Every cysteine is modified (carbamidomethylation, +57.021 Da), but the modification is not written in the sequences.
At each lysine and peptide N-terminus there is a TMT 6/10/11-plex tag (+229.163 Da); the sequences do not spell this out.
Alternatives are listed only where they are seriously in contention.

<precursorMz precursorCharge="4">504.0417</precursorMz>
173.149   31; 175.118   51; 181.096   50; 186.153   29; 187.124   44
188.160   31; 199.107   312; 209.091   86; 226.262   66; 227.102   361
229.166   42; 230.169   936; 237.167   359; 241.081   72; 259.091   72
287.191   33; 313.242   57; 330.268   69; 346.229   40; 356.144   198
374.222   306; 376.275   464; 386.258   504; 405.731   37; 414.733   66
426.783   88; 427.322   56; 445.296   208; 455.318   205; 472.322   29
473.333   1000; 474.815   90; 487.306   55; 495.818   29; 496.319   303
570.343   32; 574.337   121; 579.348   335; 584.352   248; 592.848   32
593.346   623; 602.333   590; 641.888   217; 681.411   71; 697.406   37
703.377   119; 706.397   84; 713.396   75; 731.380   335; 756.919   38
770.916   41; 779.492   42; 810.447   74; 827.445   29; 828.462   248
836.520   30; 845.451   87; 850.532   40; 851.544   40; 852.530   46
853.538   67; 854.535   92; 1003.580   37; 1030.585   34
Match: GSVEEPKPEEPK
Probability: 99%
Close rivals: n/a
Precursor mass error: -1.1 ppm
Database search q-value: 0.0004
Source protein: A-kinase anchor protein 12 (AKAP12, Q02952)
Position in protein: 659-670
Taxon: Homo sapiens
Order not shown by the fragments: V3-E4, P6-K7, P8-E9
Ions assigned: 376.275 is y1, 473.333 is y2, 237.167 is y2++, 828.462 is y5, 414.733 is y5++, 641.888 is y7++, 287.191 is b1, 374.222 is b2, 602.333 is b4, 731.380 is b5, 593.346 is b7++, 706.397 is b9++, 770.916 is b10++, 455.318 is y2-H2O, 584.352 is y3-H2O, 713.396 is y4-H2O, 810.447 is y5-H2O, 405.731 is y5-H2O++, 697.406 is y8-H2O++, 346.229 is a2, 445.296 is a3, 574.337 is a4, 703.377 is a5, 199.107 is internal EP-CO, 209.091 is internal EP-H2O, 227.102 is internal EP, 241.081 is internal EE-H2O, 259.091 is internal EE, 356.144 is internal EEP, 681.411 is internal EPKP, 230.169 is intact tag

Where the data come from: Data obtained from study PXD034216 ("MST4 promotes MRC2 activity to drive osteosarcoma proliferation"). Source organism: Homo sapiens. Sample conditions: strain: SaOS-2; material: osteosarcoma cells; tmt mix: MST4 overexpression and empty vector control, three replicates each. Protein digestion was performed with trypsin. The spectra come from Orbitrap Fusion, and fragmentation was by HCD.